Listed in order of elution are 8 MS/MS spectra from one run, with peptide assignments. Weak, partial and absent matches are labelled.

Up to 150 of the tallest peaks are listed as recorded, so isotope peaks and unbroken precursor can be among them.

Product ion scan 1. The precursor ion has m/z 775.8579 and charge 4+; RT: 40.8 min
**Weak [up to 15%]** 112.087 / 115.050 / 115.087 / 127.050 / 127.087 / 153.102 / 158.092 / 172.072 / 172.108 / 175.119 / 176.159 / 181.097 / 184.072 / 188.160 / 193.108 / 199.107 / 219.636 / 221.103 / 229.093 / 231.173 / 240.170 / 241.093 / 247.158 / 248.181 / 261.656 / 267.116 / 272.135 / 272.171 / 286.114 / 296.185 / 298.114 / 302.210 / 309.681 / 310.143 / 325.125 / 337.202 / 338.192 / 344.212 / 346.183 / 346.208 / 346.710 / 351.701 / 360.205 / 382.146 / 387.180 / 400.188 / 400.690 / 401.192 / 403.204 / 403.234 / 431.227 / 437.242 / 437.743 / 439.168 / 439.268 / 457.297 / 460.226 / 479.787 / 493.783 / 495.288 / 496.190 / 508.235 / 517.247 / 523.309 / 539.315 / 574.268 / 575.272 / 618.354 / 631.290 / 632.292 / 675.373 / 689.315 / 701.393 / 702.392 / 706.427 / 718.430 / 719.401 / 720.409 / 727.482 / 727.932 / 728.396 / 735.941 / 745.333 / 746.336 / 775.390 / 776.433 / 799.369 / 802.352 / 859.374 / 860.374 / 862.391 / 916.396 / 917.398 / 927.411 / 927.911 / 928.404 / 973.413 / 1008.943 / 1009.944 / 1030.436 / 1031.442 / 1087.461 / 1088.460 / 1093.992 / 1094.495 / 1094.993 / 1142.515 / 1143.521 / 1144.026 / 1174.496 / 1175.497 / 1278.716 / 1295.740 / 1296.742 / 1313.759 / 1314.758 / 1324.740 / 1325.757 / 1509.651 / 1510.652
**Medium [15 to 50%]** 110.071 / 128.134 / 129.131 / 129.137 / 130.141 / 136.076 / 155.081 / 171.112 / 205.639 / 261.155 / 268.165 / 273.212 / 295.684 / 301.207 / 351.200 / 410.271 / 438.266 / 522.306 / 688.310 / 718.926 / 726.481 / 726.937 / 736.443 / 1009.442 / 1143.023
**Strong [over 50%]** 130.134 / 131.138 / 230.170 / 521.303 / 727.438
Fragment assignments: 175.119 = y1; 346.183 = y4; 403.204 = y5; 460.226 = y6; 517.247 = y7; 574.268 = y8; 631.290 = y9; 688.310 = y10; 745.333 = y11; 802.352 = y12; 859.374 = y13; 916.396 = y14; 973.413 = y15; 1030.436 = y16; 1087.461 = y17; 1174.496 = y18; 1509.651 = y21; 927.411 = y24²⁺; 1008.943 = y25²⁺; 1093.992 = y27²⁺; 1142.515 = y28²⁺; 301.207 = b1; 438.266 = b2; 219.636 = b2²⁺; 310.143 = b3²⁺; 158.092 = y1-NH3; 272.135 = y3-NH3; 521.303 = b3-H3PO4; 261.155 = b3-H3PO4²⁺; 618.354 = b4-H3PO4; 309.681 = b4-H3PO4²⁺; 719.401 = b5-H3PO4; 799.369 = b5-H2O; 360.205 = b5-H3PO4²⁺; 400.188 = b5-H2O²⁺; 437.242 = b7-H3PO4²⁺; 493.783 = b8-H3PO4²⁺; 273.212 = a1; 410.271 = a2; 115.050 = int. GG; 127.087 = int. PG-CO; 155.081 = int. PG; 171.112 = int. GI; 172.072 = int. GGG; 181.097 = int. PT-H2O; 199.107 = int. PT; 229.093 = int. GGGG; 268.165 = int. PGI; 431.227 = int. PGIY; 508.235 = int. YMGR; 110.071 = imm H; 112.087 = imm R-NH3; 136.076 = imm Y; 230.170 = intact tag; 128.134 = reporter ion; 129.131 = reporter ion; 129.137 = reporter ion; 130.134 = reporter ion; 130.141 = reporter ion; 131.138 = reporter ion; 231.173 = intact tag 13C; 261.656 = b3-H3PO4²⁺ 13C; 302.210 = b1 13C; 400.690 = b5-H2O²⁺ 13C; 401.192 = b5-H2O²⁺ 13C2; 437.743 = b7-H3PO4²⁺ 13C; 439.268 = b2 13C; 522.306 = b3-H3PO4 13C; 523.309 = b3-H3PO4 13C2; 575.272 = y8 13C; 632.292 = y9 13C; 689.315 = y10 13C; 720.409 = b5-H3PO4 13C; 746.336 = y11 13C; 860.374 = y13 13C; 917.398 = y14 13C; 927.911 = y24²⁺ 13C; 1031.442 = y16 13C; 1088.460 = y17 13C; 1094.495 = y27²⁺ 13C; 1094.993 = y27²⁺ 13C2; 1175.497 = y18 13C; 1510.652 = y21 13C
Peptide call: [+229.1629]-AHT[+79.9663]PTPGIYMGRPTHSGGGGGGGGGGGGGGGGR - 90%; alternatively [+229.1629]-AHTPT[+79.9663]PGIYMGRPTHSGGGGGGGGGGGGGGGGR - 10%
Same sequence; the site is what is uncertain.
Share of listed intensity explained: 64% | Taxon: Homo sapiens | Order not fixed by the main ion series: P4-T5, G7-I8, M10-R12, P13-H15

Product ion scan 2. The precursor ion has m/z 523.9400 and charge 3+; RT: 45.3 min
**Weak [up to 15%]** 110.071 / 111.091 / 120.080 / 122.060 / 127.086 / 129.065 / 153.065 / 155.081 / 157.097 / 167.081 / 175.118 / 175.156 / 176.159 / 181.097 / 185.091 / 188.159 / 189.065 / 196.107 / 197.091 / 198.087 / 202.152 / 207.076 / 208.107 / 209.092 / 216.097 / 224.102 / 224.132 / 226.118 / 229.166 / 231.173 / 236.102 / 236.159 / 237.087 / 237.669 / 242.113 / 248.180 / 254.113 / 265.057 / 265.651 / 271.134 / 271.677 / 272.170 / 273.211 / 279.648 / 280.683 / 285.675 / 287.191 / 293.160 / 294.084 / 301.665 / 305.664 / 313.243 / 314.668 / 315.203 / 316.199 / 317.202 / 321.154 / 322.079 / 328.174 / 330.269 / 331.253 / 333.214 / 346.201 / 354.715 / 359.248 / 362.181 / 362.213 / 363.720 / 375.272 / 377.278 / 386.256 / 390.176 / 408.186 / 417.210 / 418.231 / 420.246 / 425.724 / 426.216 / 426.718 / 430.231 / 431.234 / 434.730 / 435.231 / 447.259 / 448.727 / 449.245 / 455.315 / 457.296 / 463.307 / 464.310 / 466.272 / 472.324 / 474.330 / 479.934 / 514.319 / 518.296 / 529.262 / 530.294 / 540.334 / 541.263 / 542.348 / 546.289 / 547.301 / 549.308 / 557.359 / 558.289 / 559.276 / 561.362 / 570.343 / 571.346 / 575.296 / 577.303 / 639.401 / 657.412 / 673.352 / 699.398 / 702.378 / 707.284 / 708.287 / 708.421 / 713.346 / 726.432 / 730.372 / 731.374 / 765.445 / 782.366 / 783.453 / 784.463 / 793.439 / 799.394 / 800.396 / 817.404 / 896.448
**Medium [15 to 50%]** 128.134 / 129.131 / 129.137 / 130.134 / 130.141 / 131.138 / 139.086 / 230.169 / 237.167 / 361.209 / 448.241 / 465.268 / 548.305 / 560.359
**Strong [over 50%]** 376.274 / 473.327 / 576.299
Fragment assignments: 376.274 = y1; 463.307 = y2; 560.359 = y3; 280.683 = y3²⁺; 287.191 = b1; 457.296 = b3; 514.319 = b4; 699.398 = b7; 359.248 = y1-NH3; 542.348 = y3-H2O; 271.677 = y3-H2O²⁺; 272.170 = y3-NH3²⁺; 230.169 = intact tag; 128.134 = reporter ion; 129.131 = reporter ion; 129.137 = reporter ion; 130.134 = reporter ion; 130.141 = reporter ion; 131.138 = reporter ion; 231.173 = intact tag 13C; 377.278 = y1 13C; 464.310 = y2 13C; 561.362 = y3 13C
Peptide call: [+229.1629]-GLGGAGGGSS[+79.9663]PSK[+229.1629] - 70%; alternatively [+229.1629]-GLGGAGGGS[+79.9663]SPSK[+229.1629] - 20%
Same sequence; the site is what is uncertain.
Taxon: Homo sapiens

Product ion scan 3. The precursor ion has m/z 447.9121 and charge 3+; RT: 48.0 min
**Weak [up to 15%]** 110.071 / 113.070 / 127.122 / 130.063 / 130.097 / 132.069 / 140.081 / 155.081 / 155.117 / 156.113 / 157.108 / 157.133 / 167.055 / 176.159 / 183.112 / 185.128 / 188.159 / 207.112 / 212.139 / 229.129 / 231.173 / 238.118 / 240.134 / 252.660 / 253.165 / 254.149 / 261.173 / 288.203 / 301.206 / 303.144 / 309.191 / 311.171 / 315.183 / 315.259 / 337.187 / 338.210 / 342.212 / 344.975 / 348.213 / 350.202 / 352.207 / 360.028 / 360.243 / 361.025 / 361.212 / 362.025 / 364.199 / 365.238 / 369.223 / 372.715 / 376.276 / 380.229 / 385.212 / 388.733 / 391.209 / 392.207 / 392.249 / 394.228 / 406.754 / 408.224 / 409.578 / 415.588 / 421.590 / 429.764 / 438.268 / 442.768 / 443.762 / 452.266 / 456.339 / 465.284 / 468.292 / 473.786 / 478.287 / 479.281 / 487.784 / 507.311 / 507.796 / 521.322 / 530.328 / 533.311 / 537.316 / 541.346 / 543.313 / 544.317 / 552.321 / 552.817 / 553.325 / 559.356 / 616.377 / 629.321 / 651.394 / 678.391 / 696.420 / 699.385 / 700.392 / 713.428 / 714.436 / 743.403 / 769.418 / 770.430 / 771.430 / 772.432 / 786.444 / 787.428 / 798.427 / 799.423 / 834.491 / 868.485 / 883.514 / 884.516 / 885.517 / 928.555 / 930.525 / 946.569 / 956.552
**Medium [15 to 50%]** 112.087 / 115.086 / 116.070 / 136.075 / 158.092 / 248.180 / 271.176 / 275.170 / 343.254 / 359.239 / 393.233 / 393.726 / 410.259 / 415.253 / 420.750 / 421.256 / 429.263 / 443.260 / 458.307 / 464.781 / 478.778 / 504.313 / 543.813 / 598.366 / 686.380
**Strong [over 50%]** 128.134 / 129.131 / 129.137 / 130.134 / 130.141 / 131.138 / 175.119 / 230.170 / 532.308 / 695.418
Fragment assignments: 175.119 = y1; 288.203 = y2; 359.239 = y3; 458.307 = y4; 393.233 = b1; 275.170 = b2²⁺; 352.207 = b4²⁺; 157.108 = y1-H2O; 158.092 = y1-NH3; 271.176 = y2-NH3; 342.212 = y3-NH3; 541.346 = y5-H3PO4; 598.366 = y6-H3PO4; 695.418 = y7-H3PO4; 348.213 = y7-H3PO4²⁺; 532.308 = b2-NH3; 315.183 = b3-NH3²⁺; 686.380 = b4-NH3; 786.444 = b5-H3PO4; 393.726 = b5-H3PO4²⁺; 443.260 = b6-H3PO4²⁺; 956.552 = b7-H3PO4; 478.778 = b7-H3PO4²⁺; 365.238 = a1; 415.253 = p-H3PO4³⁺; 155.081 = int. PG; 157.133 = int. AL-CO; 185.128 = int. AL; 112.087 = imm R-NH3; 136.075 = imm Y; 230.170 = intact tag; 127.122 = reporter ion; 128.134 = reporter ion; 129.131 = reporter ion; 129.137 = reporter ion; 130.134 = reporter ion; 130.141 = reporter ion; 131.138 = reporter ion; 231.173 = intact tag 13C; 360.243 = y3 13C; 394.228 = b5-H3PO4²⁺ 13C; 415.588 = p-H3PO4³⁺ 13C; 443.762 = b6-H3PO4²⁺ 13C; 479.281 = b7-H3PO4²⁺ 13C; 533.311 = b2-NH3 13C; 696.420 = y7-H3PO4 13C
Peptide call: [+229.1629]-YRPGT[+79.9663]VALR - 99%
Share of listed intensity explained: 59% | Order not fixed by the main ion series: P3-G4

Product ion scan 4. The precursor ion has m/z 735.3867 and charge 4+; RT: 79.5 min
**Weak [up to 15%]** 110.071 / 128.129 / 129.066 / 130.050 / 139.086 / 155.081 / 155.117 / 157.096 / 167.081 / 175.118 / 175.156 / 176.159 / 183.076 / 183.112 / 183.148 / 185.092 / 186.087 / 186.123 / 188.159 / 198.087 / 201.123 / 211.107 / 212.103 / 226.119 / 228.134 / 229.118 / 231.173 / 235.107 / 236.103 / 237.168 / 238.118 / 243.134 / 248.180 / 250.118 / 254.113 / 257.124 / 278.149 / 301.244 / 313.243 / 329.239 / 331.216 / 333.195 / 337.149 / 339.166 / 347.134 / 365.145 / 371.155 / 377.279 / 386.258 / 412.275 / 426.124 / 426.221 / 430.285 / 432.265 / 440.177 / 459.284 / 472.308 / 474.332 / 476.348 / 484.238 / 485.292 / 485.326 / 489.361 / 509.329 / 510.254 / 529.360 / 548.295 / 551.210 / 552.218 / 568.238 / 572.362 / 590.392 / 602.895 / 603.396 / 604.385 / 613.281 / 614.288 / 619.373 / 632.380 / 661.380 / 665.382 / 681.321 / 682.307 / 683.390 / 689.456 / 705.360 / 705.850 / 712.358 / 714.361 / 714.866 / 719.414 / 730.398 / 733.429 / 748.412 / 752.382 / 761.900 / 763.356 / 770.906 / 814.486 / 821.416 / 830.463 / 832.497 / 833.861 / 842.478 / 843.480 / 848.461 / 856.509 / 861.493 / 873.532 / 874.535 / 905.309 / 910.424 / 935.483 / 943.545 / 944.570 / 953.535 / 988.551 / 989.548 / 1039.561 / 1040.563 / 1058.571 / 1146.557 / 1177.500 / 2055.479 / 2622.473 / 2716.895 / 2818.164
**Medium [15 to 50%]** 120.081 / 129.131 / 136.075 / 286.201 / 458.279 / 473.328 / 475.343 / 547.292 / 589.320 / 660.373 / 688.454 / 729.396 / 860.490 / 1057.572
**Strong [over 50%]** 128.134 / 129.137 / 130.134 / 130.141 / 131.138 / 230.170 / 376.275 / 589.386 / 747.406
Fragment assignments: 376.275 = y1; 475.343 = y2; 589.386 = y3; 688.454 = y4; 873.532 = y6; 944.570 = y7; 331.216 = b1; 432.265 = b2; 547.292 = b3; 660.373 = b4; 747.406 = b5; 860.490 = b6; 988.551 = b7; 572.362 = y3-NH3; 856.509 = y6-NH3; 729.396 = b5-H2O; 842.478 = b6-H2O; 1057.572 = b8-H3PO4; 632.380 = a4; 719.414 = a5; 832.497 = a6; 129.066 = int. AG; 157.096 = int. PS-CO; 167.081 = int. PS-H2O; 183.112 = int. LS-H2O; 185.092 = int. PS; 186.087 = int. GQ; 201.123 = int. LS; 228.134 = int. VQ; 229.118 = int. DL; 243.134 = int. LE; 257.124 = int. QAG; 371.155 = int. PSAD; 484.238 = int. PSADL; 613.281 = int. PSADLE; 230.170 = intact tag; 128.129 = reporter ion; 128.134 = reporter ion; 129.131 = reporter ion; 129.137 = reporter ion; 130.134 = reporter ion; 130.141 = reporter ion; 131.138 = reporter ion; 231.173 = intact tag 13C; 377.279 = y1 13C; 476.348 = y2 13C; 548.295 = b3 13C; 590.392 = y3 13C; 614.288 = int. PSADLE 13C; 661.380 = b4 13C; 689.456 = y4 13C; 730.398 = b5-H2O 13C; 748.412 = b5 13C; 843.480 = b6-H2O 13C; 861.493 = b6 13C; 874.535 = y6 13C; 989.548 = b7 13C; 1058.571 = b8-H3PO4 13C
Peptide call: [+229.1629]-TTDLSIQS[+79.9663]PSADLEVQAGQVNVK[+229.1629] - 90%; alternatively [+229.1629]-TTDLSIQSPS[+79.9663]ADLEVQAGQVNVK[+229.1629] - 5%
Same sequence; the site is what is uncertain.
Share of listed intensity explained: 68% | Taxon: Homo sapiens | Order not fixed by the main ion series: S8-Q16, G18-Q19

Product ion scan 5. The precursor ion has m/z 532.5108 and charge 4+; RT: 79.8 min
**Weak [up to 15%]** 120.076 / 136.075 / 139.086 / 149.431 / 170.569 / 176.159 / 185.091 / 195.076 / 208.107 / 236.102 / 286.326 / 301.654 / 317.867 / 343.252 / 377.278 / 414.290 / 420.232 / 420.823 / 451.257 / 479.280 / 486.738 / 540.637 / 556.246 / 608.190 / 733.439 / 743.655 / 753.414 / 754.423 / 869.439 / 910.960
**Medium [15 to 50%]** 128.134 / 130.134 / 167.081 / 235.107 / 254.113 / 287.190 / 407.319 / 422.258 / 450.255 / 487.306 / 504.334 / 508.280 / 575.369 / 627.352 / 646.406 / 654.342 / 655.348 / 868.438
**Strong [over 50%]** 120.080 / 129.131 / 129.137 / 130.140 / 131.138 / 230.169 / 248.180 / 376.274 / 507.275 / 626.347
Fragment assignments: 376.274 = y1; 504.334 = y2; 575.369 = y3; 646.406 = y4; 733.439 = y5; 287.190 = b1; 450.255 = b2; 507.275 = b3; 654.342 = b4; 753.414 = b5; 868.438 = b6; 487.306 = y2-NH3; 422.258 = a2; 479.280 = a3; 626.347 = a4; 167.081 = int. PS-H2O; 185.091 = int. PS; 120.080 = imm F; 136.075 = imm Y; 230.169 = intact tag; 128.134 = reporter ion; 129.131 = reporter ion; 129.137 = reporter ion; 130.134 = reporter ion; 130.140 = reporter ion; 131.138 = reporter ion; 377.278 = y1 13C; 451.257 = b2 13C; 508.280 = b3 13C; 627.352 = a4 13C; 655.348 = b4 13C; 869.439 = b6 13C
Peptide call: [+229.1629]-GYGFVDFDS[+79.9663]PSAAQK[+229.1629] - 95%
Share of listed intensity explained: 78% | Taxon: Homo sapiens | Order not fixed by the main ion series: F7-P10

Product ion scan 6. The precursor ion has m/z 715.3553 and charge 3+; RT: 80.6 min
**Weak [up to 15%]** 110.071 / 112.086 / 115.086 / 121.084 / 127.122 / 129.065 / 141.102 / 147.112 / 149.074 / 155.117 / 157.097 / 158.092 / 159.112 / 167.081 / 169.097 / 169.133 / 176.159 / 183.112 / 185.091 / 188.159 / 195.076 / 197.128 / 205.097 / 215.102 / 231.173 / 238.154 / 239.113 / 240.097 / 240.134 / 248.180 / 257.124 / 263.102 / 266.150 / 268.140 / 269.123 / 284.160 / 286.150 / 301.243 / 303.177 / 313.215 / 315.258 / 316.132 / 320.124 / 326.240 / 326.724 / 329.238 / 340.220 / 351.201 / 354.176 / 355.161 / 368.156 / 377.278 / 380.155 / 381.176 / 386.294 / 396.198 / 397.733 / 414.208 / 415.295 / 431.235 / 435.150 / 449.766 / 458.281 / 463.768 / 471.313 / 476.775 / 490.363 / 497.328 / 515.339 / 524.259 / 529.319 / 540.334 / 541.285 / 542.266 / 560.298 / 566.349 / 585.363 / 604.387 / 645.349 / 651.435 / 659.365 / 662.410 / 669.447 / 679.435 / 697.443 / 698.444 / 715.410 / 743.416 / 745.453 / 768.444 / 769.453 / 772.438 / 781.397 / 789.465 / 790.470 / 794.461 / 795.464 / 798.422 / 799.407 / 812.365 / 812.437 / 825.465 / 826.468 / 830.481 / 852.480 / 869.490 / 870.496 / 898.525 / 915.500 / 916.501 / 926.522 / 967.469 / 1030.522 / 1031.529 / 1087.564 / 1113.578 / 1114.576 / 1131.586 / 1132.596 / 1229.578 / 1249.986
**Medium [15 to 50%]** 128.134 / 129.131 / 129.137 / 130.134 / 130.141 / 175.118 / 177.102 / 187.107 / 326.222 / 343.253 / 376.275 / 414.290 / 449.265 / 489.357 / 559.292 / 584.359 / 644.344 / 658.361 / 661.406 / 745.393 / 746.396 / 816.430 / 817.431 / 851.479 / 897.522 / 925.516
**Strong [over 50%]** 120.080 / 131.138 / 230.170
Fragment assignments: 175.118 = y1; 303.177 = y2; 431.235 = y3; 559.292 = y4; 658.361 = y5; 745.393 = y6; 816.430 = y7; 915.500 = y8; 1030.522 = y9; 343.253 = b1; 414.290 = b2; 515.339 = b3; 967.469 = b7; 158.092 = y1-NH3; 286.150 = y2-NH3; 414.208 = y3-NH3; 541.285 = y4-H2O; 542.266 = y4-NH3; 798.422 = y7-H2O; 799.407 = y7-NH3; 497.328 = b3-H2O; 584.359 = b4-H3PO4; 697.443 = b5-H3PO4; 869.490 = b7-H3PO4; 1131.586 = b9-H3PO4; 315.258 = a1; 386.294 = a2; 320.124 = int. DGF; 435.150 = int. DGFD; 112.086 = imm R-NH3; 120.080 = imm F; 230.170 = intact tag; 127.122 = reporter ion; 128.134 = reporter ion; 129.131 = reporter ion; 129.137 = reporter ion; 130.134 = reporter ion; 130.141 = reporter ion; 131.138 = reporter ion; 121.084 = imm F 13C; 231.173 = intact tag 13C; 415.295 = b2 13C; 560.298 = y4 13C; 585.363 = b4-H3PO4 13C; 659.365 = y5 13C; 698.444 = b5-H3PO4 13C; 746.396 = y6 13C; 817.431 = y7 13C; 870.496 = b7-H3PO4 13C; 916.501 = y8 13C; 1031.529 = y9 13C; 1132.596 = b9-H3PO4 13C
Peptide call: [+229.1629]-IATS[+79.9663]LDGFDVASVQQQR - 95%
Share of listed intensity explained: 54% | Taxon: Homo sapiens | Order not fixed by the main ion series: S4-G7

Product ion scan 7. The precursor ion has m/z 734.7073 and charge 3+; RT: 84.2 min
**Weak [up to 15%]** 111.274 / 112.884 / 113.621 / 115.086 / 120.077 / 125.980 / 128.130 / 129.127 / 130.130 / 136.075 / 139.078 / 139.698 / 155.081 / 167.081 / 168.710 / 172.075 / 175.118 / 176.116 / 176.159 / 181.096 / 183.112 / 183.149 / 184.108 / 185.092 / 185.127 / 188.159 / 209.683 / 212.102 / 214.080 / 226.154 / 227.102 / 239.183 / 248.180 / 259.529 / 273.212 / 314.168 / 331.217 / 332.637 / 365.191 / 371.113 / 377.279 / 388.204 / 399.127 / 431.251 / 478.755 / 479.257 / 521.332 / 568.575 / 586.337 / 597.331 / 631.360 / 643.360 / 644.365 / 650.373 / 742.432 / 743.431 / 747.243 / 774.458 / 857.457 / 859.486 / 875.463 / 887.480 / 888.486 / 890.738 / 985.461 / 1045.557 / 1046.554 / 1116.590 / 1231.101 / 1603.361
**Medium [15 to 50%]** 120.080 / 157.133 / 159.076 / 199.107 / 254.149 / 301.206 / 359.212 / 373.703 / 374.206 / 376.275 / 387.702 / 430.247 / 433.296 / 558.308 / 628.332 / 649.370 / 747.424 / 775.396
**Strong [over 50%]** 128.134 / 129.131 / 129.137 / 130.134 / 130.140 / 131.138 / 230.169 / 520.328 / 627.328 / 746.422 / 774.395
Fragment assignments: 376.275 = y1; 433.296 = y2; 520.328 = y3; 649.370 = y4; 746.422 = y5; 875.463 = y6; 359.212 = b1; 430.247 = b2; 558.308 = b3; 985.461 = b6; 631.360 = y4-H2O; 857.457 = y6-H2O; 627.328 = b4-H3PO4; 774.395 = b5-H3PO4; 887.480 = b6-H3PO4; 1045.557 = b8-H3PO4; 1116.590 = b9-H3PO4; 331.217 = a1; 157.133 = int. AI-CO; 159.076 = int. SA; 185.127 = int. AI; 199.107 = int. EP-CO; 227.102 = int. EP; 314.168 = int. AIE; 120.080 = imm F; 230.169 = intact tag; 128.130 = reporter ion; 128.134 = reporter ion; 129.127 = reporter ion; 129.131 = reporter ion; 129.137 = reporter ion; 130.130 = reporter ion; 130.134 = reporter ion; 130.140 = reporter ion; 131.138 = reporter ion; 377.279 = y1 13C; 431.251 = b2 13C; 521.332 = y3 13C; 628.332 = b4-H3PO4 13C; 650.373 = y4 13C; 747.424 = y5 13C; 775.396 = b5-H3PO4 13C; 888.486 = b6-H3PO4 13C
Peptide call: [+229.1629]-EAQS[+79.9663]FISAAIEPESGK[+229.1629] - 99%
Share of listed intensity explained: 74% | Taxon: Homo sapiens | Order not fixed by the main ion series: S4-I6, S7-I10

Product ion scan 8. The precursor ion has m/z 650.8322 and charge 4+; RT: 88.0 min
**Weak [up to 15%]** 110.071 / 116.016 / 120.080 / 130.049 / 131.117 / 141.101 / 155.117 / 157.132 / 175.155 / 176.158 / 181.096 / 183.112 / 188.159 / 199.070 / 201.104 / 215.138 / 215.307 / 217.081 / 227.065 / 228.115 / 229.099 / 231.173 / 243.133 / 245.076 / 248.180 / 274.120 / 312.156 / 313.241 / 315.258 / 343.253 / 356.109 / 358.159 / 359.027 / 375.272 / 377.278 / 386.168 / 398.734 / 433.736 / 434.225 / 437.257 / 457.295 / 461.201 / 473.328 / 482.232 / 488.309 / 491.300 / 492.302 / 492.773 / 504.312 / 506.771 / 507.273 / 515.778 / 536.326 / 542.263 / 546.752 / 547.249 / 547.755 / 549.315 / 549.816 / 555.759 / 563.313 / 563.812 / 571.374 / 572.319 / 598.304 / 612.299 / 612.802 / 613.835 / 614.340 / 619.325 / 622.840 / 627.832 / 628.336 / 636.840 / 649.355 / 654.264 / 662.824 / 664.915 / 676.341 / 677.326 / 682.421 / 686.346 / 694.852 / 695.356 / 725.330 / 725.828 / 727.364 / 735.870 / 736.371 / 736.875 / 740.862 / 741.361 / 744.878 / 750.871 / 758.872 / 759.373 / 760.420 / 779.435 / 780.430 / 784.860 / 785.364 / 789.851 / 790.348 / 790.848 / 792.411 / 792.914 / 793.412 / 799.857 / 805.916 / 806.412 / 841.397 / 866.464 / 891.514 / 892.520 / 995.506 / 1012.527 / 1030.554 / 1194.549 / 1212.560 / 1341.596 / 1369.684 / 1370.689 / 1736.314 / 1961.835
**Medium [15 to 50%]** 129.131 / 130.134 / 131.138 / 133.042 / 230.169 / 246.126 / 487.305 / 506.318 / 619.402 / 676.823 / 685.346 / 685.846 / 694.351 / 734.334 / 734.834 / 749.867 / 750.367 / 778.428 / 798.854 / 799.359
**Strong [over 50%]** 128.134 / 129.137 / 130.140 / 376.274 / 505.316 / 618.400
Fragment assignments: 376.274 = y1; 505.316 = y2; 618.400 = y3; 778.428 = y4; 891.514 = y5; 343.253 = b1; 457.295 = b2; 555.759 = b7²⁺; 612.299 = b8²⁺; 676.823 = b9²⁺; 734.334 = b10²⁺; 798.854 = b11²⁺; 487.305 = y2-H2O; 760.420 = y4-H2O; 437.257 = y5-H2O²⁺; 682.421 = b4-H2O; 398.734 = b5-H2O²⁺; 482.232 = b6-H2O²⁺; 1012.527 = b7-H3PO4; 506.771 = b7-H3PO4²⁺; 546.752 = b7-H2O²⁺; 563.313 = b8-H3PO4²⁺; 627.832 = b9-H3PO4²⁺; 1369.684 = b10-H3PO4; 685.346 = b10-H3PO4²⁺; 725.330 = b10-H2O²⁺; 725.828 = b10-NH3²⁺; 749.867 = b11-H3PO4²⁺; 789.851 = b11-H2O²⁺; 790.348 = b11-NH3²⁺; 806.412 = b12-H3PO4²⁺; 315.258 = a1; 215.138 = int. EL-CO; 217.081 = int. ED-CO; 227.065 = int. ED-H2O; 243.133 = int. EL; 245.076 = int. ED; 246.126 = int. LC[+57.0215]-CO; 274.120 = int. LC[+57.0215]; 358.159 = int. LED; 133.042 = imm C(cam); 230.169 = intact tag; 128.134 = reporter ion; 129.131 = reporter ion; 129.137 = reporter ion; 130.134 = reporter ion; 130.140 = reporter ion; 131.138 = reporter ion; 231.173 = intact tag 13C; 377.278 = y1 13C; 488.309 = y2-H2O 13C; 506.318 = y2 13C; 507.273 = b7-H3PO4²⁺ 13C; 547.249 = b7-H2O²⁺ 13C; 547.755 = b7-H2O²⁺ 13C2; 563.812 = b8-H3PO4²⁺ 13C; 612.802 = b8²⁺ 13C; 619.402 = y3 13C; 628.336 = b9-H3PO4²⁺ 13C; 677.326 = b9²⁺ 13C; 685.846 = b10-H3PO4²⁺ 13C; 686.346 = b10-H3PO4²⁺ 13C2; 734.834 = b10²⁺ 13C; 750.367 = b11-H3PO4²⁺ 13C; 750.871 = b11-H3PO4²⁺ 13C2; 779.435 = y4 13C; 790.848 = b11-NH3²⁺ 13C; 799.359 = b11²⁺ 13C; 799.857 = b11²⁺ 13C2; 892.520 = y5 13C; 1370.689 = b10-H3PO4 13C
Peptide call: [+229.1629]-LNRSNS[+79.9663]ELEDEILC[+57.0215]LEK[+229.1629] - 60%; alternatively [+229.1629]-LNRS[+79.9663]NSELEDEILC[+57.0215]LEK[+229.1629] - 40%
Same sequence; the site is what is uncertain.

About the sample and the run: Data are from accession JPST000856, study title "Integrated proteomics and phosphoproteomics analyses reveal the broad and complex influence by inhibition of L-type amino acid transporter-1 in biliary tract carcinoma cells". This one is from Homo sapiens. Sample conditions: strain: KKU-100; material: biliary tract cancer cells; extract: IMAC phosphopeptide enrichment. Digestion enzyme: trypsin. Which instrument? Q Exactive.